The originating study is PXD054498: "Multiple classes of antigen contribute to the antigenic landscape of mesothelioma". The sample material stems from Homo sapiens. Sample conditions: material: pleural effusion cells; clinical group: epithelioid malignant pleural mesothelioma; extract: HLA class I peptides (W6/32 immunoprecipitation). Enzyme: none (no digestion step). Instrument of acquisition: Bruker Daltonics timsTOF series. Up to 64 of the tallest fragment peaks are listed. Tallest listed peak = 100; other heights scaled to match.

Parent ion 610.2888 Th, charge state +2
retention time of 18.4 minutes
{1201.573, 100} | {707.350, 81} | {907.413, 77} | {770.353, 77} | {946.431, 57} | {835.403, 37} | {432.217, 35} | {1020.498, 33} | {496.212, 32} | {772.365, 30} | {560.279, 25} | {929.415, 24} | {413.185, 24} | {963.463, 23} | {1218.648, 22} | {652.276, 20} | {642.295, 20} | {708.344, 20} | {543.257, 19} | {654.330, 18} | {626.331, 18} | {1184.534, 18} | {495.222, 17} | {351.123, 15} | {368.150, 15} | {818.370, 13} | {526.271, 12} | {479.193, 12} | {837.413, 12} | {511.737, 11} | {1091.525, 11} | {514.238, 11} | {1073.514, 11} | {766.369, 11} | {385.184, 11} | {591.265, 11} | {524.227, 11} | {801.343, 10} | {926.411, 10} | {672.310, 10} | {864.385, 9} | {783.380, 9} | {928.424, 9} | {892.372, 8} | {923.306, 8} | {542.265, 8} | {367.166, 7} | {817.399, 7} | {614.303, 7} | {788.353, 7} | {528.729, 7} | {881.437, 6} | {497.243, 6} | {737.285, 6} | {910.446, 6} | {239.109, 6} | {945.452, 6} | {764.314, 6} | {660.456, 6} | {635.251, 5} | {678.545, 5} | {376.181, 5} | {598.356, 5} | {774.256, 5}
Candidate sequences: {"QQQQFQHLY": "99%"}
Mods: none
Molecular formula: C55H78N16O16
Intensity explained: 56%
Cleavages seen: 6 of 8
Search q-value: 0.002
Fragment matches: b2-H2O (239.109); b3-H2O (367.166); b3-NH3 (368.150); b3 (385.184); int. FQH (413.185); y3 (432.217); b4-H2O (495.222); b4-NH3 (496.212); int. FQHL (526.271); y4-H2O (542.265); y4-NH3 (543.257); y4 (560.279); b5-H2O (642.295); y5 (707.350); y5 isotope (708.344); b6-H2O (770.353); b6 (788.353); y6-NH3 (818.370); y6 (835.403); b7-H2O (907.413); y7-NH3 (946.431); y7 (963.463); b8-H2O (1020.498); y8 (1091.525)